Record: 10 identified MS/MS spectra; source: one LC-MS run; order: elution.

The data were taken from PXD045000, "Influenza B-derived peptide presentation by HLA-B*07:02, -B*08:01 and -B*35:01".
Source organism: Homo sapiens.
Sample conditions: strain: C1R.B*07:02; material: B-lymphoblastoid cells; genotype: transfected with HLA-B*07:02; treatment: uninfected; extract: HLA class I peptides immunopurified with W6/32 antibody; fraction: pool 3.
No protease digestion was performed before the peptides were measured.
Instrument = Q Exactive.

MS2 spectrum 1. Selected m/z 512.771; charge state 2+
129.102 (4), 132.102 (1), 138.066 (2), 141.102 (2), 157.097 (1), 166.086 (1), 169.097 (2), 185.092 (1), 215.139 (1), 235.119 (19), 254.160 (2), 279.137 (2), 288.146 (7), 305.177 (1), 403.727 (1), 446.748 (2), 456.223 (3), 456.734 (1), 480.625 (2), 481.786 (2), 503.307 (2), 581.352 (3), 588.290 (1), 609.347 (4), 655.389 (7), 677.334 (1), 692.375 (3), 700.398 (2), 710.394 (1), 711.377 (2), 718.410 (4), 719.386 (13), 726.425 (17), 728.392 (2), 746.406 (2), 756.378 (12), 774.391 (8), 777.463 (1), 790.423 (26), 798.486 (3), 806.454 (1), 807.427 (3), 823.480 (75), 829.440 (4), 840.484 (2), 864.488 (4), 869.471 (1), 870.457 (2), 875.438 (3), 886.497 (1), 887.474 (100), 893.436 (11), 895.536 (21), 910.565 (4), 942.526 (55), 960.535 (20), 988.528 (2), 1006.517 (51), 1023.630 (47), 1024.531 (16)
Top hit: HPAGRQVM[Oxidation]L (99%)
Calculated mass: 1023.5284 Da
Bond coverage: 5 of 8
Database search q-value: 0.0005
Fragment matches: 132.102: y1 | 279.137: y2 | 719.386: y6 | 790.423: y7 | 887.474: y8 | 235.119: b2 | 746.406: b7 | 893.436: b8 | 215.139: y2-64 | 655.389: y6-64 | 726.425: y7-64 | 823.480: y8-64 | 870.457: y8-17 | 288.146: b3-18 | 728.392: b7-18 | 829.440: b8-64 | 718.410: a7 | 1024.531: parent | 609.347: internal PAGRQV

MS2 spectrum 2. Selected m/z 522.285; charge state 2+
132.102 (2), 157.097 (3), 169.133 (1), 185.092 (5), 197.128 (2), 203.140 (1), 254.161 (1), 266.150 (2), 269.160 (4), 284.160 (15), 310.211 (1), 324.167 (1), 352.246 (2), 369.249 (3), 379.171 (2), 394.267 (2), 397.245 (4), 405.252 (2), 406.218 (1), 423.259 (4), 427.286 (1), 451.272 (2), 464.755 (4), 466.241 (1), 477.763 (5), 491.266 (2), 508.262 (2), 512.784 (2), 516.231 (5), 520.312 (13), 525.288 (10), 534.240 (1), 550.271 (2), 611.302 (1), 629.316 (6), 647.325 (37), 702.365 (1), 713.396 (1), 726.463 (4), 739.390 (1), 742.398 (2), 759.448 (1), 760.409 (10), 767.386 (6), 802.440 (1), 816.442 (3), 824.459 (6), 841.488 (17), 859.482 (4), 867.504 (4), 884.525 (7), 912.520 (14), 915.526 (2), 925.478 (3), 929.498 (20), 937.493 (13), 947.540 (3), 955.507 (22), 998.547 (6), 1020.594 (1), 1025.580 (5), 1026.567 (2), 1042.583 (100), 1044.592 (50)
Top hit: SPVLPSGHHL (99%)
Calculated mass: 1042.5560 Da
Bond coverage: 7 of 9
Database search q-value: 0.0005
Fragment matches: 132.102: y1 | 269.160: y2 | 406.218: y3 | 550.271: y5 | 647.325: y6 | 324.167: y6(2+) | 760.409: y7 | 859.482: y8 | 185.092: b2 | 284.160: b3 | 397.245: b4 | 629.316: y6-18 | 742.398: y7-18 | 266.150: b3-18 | 157.097: a2 | 369.249: a4 | 310.211: internal PVL | 379.171: internal PSGH | 516.231: internal PSGHH

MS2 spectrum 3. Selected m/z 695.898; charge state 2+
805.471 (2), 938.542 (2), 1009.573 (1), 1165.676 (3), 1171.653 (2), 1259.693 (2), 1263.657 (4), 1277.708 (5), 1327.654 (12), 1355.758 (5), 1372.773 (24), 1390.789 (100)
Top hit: QPRAPAALPNRSL (90%)
Calculated mass: 1389.7841 Da
Bond coverage: 5 of 12
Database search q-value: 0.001
Fragment matches: 938.542: y9 | 1009.573: y10 | 1165.676: y11 | 805.471: b8 | 1259.693: b12 | 1390.789: parent

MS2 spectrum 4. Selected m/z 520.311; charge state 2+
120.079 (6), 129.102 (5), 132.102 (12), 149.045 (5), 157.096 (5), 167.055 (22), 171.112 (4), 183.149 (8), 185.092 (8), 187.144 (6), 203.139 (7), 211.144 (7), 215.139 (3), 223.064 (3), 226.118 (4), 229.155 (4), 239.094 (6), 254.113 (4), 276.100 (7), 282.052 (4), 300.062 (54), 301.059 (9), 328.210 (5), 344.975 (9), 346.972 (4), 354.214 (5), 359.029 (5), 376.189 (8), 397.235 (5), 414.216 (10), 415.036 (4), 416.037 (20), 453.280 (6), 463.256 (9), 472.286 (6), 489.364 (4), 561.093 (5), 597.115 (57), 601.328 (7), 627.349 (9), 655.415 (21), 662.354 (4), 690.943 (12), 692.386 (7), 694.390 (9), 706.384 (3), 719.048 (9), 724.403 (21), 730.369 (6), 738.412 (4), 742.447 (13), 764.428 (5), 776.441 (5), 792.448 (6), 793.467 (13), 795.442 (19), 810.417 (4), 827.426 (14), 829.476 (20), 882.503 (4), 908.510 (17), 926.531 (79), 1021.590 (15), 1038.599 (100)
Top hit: IPSSPQKVAL (99%)
Calculated mass: 1038.6073 Da
Bond coverage: 7 of 9
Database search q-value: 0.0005
Fragment matches: 132.102: y1 | 203.139: y2 | 655.415: y6 | 328.210: y6(2+) | 742.447: y7 | 829.476: y8 | 926.531: y9 | 211.144: b2 | 738.412: b7 | 908.510: b9 | 183.149: a2 | 354.214: internal PQK | 453.280: internal PQKV

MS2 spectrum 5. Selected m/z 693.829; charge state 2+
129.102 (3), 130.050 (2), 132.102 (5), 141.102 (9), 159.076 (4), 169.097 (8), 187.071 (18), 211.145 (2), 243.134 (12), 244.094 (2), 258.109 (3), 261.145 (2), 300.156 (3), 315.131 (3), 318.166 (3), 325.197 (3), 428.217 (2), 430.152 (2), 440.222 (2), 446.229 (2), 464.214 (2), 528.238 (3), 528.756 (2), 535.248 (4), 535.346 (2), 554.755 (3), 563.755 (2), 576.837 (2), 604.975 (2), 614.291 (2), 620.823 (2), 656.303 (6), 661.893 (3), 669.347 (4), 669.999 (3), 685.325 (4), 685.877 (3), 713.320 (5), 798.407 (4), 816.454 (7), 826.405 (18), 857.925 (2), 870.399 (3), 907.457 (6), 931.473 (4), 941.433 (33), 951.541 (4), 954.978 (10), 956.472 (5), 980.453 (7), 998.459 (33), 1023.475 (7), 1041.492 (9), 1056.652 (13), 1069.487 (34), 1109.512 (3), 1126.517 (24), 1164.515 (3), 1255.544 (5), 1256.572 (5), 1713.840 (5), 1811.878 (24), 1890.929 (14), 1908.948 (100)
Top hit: APRDSEGLDGAGEL (99%)
Calculated mass: 1385.6423 Da
Bond coverage: 11 of 13
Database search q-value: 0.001
Fragment matches: 132.102: y1 | 261.145: y2 | 318.166: y3 | 446.229: y5 | 169.097: b2 | 325.197: b3 | 440.222: b4 | 656.303: b6 | 713.320: b7 | 826.405: b8 | 941.433: b9 | 998.459: b10 | 1069.487: b11 | 535.248: b11(2+) | 1126.517: b12 | 563.755: b12(2+) | 1255.544: b13 | 243.134: y2-18 | 300.156: y3-18 | 428.217: y5-18 | 980.453: b10-18 | 554.755: b12-18(2+) | 141.102: a2 | 798.407: a8 | 1041.492: a11 | 685.325: parent-17(2+) | 159.076: internal EG-28 | 187.071: internal EG | 244.094: internal DGA | 258.109: internal AGE | 315.131: internal GAGE

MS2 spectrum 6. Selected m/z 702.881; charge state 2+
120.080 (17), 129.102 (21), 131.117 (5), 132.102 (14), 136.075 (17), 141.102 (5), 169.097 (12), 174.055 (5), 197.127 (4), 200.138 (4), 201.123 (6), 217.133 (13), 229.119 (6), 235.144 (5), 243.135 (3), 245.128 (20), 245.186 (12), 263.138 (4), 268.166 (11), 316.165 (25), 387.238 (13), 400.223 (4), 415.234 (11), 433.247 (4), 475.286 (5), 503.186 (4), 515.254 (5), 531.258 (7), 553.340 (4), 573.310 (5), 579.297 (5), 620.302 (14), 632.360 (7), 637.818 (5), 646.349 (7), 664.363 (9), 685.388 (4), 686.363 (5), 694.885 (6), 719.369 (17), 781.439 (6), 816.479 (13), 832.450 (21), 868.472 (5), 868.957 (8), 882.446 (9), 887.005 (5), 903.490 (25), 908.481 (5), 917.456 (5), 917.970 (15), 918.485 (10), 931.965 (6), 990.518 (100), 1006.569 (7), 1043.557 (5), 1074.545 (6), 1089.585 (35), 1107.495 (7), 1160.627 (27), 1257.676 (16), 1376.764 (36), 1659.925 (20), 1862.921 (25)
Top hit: FPAVSALVSRTADA (99%)
Calculated mass: 1403.7409 Da
Bond coverage: 8 of 13
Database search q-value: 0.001
Fragment matches: 620.302: y6 | 719.369: y7 | 832.450: y8 | 903.490: y9 | 990.518: y10 | 1089.585: y11 | 1160.627: y12 | 1257.676: y13 | 245.128: b2 | 316.165: b3 | 415.234: b4 | 573.310: b6 | 515.254: y5-18 | 217.133: a2 | 387.238: a4 | 141.102: internal PA-28 | 169.097: internal PA | 268.166: internal PAV | 120.080: imm(F)

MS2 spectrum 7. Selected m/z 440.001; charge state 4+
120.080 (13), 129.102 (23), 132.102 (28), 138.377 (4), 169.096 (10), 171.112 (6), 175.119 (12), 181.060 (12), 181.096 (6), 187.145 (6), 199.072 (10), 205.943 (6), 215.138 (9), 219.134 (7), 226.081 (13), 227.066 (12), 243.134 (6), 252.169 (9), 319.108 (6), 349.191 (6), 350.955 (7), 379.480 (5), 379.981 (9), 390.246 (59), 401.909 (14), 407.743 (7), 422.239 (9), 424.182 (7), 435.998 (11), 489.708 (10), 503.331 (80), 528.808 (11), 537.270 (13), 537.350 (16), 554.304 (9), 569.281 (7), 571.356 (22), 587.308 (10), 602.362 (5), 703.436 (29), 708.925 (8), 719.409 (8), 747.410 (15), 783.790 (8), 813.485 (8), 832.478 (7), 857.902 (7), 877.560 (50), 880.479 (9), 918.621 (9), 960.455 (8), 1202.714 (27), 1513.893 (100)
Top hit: QDPTIKELESIISKR (99%)
Calculated mass: 1755.9731 Da
Bond coverage: 6 of 14
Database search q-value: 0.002
Fragment matches: 175.119: y1 | 390.246: y3 | 503.331: y4 | 252.169: y4(2+) | 1202.714: y10 | 708.925: y12(2+) | 1513.893: y13 | 407.743: y7-18(2+) | 528.808: y9-18(2+) | 226.081: b2-18 | 227.066: b2-17 | 424.182: b4-18 | 537.270: b5-18 | 187.145: internal TI-28 | 215.138: internal TI | 243.134: internal EL

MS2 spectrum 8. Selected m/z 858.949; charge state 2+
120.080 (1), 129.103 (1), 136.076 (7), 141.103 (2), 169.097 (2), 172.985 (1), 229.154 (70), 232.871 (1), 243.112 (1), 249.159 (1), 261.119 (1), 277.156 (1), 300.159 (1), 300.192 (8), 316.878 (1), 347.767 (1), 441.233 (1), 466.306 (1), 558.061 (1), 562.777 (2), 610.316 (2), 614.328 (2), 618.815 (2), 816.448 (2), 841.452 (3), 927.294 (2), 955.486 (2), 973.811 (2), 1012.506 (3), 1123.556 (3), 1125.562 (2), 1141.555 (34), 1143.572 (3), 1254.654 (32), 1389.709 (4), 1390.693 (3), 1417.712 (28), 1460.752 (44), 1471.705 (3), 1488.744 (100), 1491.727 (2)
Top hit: EGGQLRSINGELYAPL (90%)
Calculated mass: 1715.8842 Da
Bond coverage: 7 of 15
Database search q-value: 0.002
Fragment matches: 229.154: y2 | 300.192: y3 | 841.452: b8 | 955.486: b9 | 1012.506: b10 | 1141.555: b11 | 1254.654: b12 | 1417.712: b13 | 1488.744: b14 | 1123.556: b11-18 | 562.777: b11-17(2+) | 618.815: b12-18(2+) | 1471.705: b14-17 | 1389.709: a13 | 1460.752: a14 | 141.103: internal AP-28 | 169.097: internal AP | 249.159: internal LY-28 | 277.156: internal LY | 136.076: imm(Y)

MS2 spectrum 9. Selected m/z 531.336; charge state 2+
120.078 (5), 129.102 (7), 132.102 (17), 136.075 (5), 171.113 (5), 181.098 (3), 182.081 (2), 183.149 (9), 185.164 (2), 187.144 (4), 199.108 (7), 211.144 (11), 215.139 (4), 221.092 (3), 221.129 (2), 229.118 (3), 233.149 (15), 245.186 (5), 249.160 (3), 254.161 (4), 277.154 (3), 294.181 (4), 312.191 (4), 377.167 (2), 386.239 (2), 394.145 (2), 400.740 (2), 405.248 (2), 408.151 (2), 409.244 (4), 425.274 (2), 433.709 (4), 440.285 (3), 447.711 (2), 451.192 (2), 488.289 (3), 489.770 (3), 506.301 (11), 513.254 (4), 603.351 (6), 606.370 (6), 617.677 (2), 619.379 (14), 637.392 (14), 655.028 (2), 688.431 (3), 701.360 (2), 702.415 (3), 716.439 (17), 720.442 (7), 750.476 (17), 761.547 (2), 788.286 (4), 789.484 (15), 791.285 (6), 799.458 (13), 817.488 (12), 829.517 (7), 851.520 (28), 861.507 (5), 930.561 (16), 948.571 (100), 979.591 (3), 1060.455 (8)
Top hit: LPTIKYLTL (99%)
Calculated mass: 1060.6532 Da
Bond coverage: 7 of 8
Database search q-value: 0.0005
Fragment matches: 132.102: y1 | 233.149: y2 | 637.392: y5 | 750.476: y6 | 851.520: y7 | 948.571: y8 | 211.144: b2 | 312.191: b3 | 425.274: b4 | 716.439: b6 | 829.517: b7 | 930.561: b8 | 215.139: y2-18 | 619.379: y5-18 | 294.181: b3-18 | 183.149: a2 | 171.113: internal PT-28 | 181.098: internal PT-18 | 199.108: internal PT | 249.160: internal YL-28 | 277.154: internal YL | 405.248: internal IKY | 440.285: internal PTIK | 603.351: internal PTIKY | 136.075: imm(Y)

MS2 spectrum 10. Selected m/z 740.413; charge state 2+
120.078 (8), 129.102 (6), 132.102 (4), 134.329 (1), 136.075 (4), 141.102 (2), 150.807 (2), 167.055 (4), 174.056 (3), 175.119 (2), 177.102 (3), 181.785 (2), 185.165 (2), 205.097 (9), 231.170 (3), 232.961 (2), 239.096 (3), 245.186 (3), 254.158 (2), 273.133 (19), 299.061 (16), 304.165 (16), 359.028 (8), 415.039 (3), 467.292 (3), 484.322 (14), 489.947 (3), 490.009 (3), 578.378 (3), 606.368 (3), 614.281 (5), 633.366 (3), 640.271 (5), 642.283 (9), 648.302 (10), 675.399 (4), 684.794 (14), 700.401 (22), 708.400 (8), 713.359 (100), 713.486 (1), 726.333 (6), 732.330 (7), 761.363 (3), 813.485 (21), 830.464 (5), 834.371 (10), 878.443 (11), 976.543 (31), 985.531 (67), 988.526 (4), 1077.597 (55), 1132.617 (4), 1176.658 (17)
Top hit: GFVVTYLSEPLVR (99%)
Calculated mass: 1478.8133 Da
Bond coverage: 8 of 12
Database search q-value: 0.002
Fragment matches: 175.119: y1 | 484.322: y4 | 700.401: y6 | 813.485: y7 | 976.543: y8 | 1077.597: y9 | 1176.658: y10 | 205.097: b2 | 304.165: b3 | 467.292: y4-17 | 177.102: a2 | 120.078: imm(F) | 136.075: imm(Y)